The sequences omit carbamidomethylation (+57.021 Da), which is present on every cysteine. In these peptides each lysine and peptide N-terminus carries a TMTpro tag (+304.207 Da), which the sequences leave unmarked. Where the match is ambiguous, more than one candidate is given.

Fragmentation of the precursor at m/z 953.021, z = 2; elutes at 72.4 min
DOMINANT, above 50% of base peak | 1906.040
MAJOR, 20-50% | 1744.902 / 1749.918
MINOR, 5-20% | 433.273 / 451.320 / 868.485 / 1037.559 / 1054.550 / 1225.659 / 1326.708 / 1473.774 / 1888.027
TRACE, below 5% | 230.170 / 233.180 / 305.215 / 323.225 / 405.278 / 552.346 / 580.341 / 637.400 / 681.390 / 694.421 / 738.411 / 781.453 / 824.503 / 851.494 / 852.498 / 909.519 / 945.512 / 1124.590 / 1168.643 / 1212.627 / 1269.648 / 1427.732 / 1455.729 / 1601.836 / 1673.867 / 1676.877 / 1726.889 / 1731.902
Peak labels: 451.320 -> y1, 637.400 -> y2, 694.421 -> y3, 781.453 -> y4, 868.485 -> y5, 1054.550 -> y7, 433.273 -> b1, 580.341 -> b2, 681.390 -> b3, 738.411 -> b4, 851.494 -> b5, 1037.559 -> b7, 1124.590 -> b8, 405.278 -> a1, 552.346 -> a2, 305.215 -> whole tag
Potential peptides:
1) QFTGLGESSGWK (99%)
PTMs: only the fixed ones | Elemental formula: C74[13C]14H135N17[15N]4O25 | Calculated monoisotopic mass: 1904.0289 Da | Share of listed intensity explained: 25% | Bonds covered: 10 of 11 | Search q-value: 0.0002 | Protein: Palmitoyl thioesterase CPT1C (Cpt1c, F1LN46) | Protein positions: 770-781 | Taxon: Rattus norvegicus | Neutral mass: 1904.027 Da | Stretches of unproven order: G6-E7

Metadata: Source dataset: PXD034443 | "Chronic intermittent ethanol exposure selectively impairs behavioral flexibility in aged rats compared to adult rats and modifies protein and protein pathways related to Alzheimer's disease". The biological source of the sample is Rattus norvegicus. The digesting enzyme was trypsin. Data acquired on Q Exactive HF.